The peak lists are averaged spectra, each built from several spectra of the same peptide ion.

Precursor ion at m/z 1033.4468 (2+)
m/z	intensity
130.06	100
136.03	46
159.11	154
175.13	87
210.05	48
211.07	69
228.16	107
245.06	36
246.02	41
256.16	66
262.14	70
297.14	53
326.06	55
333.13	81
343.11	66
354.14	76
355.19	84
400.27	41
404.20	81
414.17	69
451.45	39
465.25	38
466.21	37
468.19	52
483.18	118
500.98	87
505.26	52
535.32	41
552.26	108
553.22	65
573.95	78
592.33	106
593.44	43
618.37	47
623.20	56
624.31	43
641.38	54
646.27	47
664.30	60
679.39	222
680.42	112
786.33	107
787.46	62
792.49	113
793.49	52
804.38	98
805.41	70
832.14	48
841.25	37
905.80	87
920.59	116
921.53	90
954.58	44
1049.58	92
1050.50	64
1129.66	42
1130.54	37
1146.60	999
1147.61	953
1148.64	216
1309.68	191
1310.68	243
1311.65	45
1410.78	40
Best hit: ASSWS(+79.97)GTYPEQLSSTAASR, probability 50%; ASS(+79.97)WSGTYPEQLSSTAASR, probability 40%
Same sequence; the site is what is uncertain.
What each peak is under the best match: 136.03 -> imm Y; 175.13 -> y1; 228.16 -> b3-H2O; 246.02 -> b3; 262.14 -> y2; 333.13 -> y3; 404.20 -> y4 or a4; 414.17 -> b4-H2O; 505.26 -> y5; 573.95 -> y11++; 592.33 -> y6; 593.44 -> y6 13C; 679.39 -> y7; 680.42 -> y7 13C; 792.49 -> y8; 793.49 -> y8 13C; 905.80 -> y17-H3PO4++; 920.59 -> y9; 954.58 -> y17++; 1049.58 -> y10; 1050.50 -> y10 13C; 1129.66 -> y11-NH3; 1130.54 -> y11-NH3 13C; 1146.60 -> y11; 1309.68 -> y12; 1410.78 -> y13

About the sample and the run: The biological material was derived from Zea mays. Method used for fragmentation: HCD. Fragment tolerance: 0.5 m/z.